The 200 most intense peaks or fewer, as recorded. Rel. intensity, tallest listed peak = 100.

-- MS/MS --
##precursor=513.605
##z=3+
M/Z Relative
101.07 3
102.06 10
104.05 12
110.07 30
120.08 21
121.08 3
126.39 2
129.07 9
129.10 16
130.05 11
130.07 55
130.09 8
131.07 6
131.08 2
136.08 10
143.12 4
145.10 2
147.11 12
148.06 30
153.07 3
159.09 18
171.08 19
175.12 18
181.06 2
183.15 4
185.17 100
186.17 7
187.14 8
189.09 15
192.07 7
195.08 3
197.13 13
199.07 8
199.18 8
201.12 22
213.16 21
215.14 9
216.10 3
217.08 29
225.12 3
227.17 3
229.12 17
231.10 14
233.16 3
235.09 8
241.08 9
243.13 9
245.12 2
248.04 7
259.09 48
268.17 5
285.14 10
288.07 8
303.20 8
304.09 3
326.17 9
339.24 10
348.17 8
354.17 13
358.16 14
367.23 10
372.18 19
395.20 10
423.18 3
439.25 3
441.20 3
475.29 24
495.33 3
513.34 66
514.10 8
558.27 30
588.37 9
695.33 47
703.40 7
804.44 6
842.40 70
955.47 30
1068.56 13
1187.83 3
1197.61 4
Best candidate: IVEELLFHYGYR, probability 99%
Modified residues: none; Calculated mass: 1537.7929 Da; Intensity explained: 42%; Bond coverage: 9 of 11; Residues whose order the peaks leave open: I1-V2, G10-Y11
Peak assignments: 102.06: Imm-E, 110.07: Imm-H, 120.08: Imm-F, 121.08: Imm-F M+1, 136.08: Imm-Y, 175.12: y1+, 185.17: a2+, 186.17: a2+ M+1, 213.16: b2+, 348.17: y5++, 354.17: EEL-H2O internal, 358.16: VEE internal, 372.18: EEL internal, 395.20: y3+, 558.27: y4+, 695.33: y5+, 842.40: y6+, 955.47: y7+, 1068.56: y8+, 1197.61: y9+

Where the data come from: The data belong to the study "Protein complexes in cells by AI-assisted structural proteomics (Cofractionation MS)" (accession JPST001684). Sample species: Bacillus subtilis subsp. subtilis str. 168. Sample conditions: strain: 168. Digestion of the proteins employed trypsin. Which instrument? Q Exactive.